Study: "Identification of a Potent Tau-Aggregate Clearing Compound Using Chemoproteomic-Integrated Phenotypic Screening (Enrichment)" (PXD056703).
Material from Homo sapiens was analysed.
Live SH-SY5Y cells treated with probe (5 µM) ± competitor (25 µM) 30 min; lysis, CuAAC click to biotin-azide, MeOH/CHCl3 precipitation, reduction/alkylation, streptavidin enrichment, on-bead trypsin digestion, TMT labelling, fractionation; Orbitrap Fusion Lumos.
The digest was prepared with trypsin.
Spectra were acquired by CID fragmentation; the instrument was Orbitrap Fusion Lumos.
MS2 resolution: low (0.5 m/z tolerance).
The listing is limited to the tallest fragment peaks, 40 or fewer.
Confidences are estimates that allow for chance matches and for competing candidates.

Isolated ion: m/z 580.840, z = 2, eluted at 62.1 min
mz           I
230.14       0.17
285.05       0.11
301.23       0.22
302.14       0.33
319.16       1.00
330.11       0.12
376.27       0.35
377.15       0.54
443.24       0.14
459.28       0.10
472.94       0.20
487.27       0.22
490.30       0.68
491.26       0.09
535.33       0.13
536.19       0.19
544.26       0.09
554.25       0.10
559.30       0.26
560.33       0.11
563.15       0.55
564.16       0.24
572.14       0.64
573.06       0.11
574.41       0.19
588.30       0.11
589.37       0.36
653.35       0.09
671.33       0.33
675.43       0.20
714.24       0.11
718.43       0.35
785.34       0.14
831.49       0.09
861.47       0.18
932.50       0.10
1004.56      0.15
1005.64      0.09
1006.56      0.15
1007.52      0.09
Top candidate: SELLEVNK(tmt) (confidence 99%)
Modified residues: a TMT 6/10/11-plex tag on K8; Cleavages seen: 6 of 7; From protein: TNFAIP3-interacting protein 1 (TNIP1, Q15025); Observed mass: 1159.665 Da; Residues whose order the peaks leave open: S1-E2
What each peak is: 302.14 a3 | 330.11 b3 | 376.27 y1 | 443.24 b4 | 472.94 y6 2+ | 490.30 y2 | 491.26 y2 iso1 | 544.26 a5 | 554.25 b5-H2O | 572.14 precursor-H2O 2+ | 589.37 y3 | 653.35 b6-H2O | 671.33 b6 | 718.43 y4 | 785.34 b7 | 831.49 y5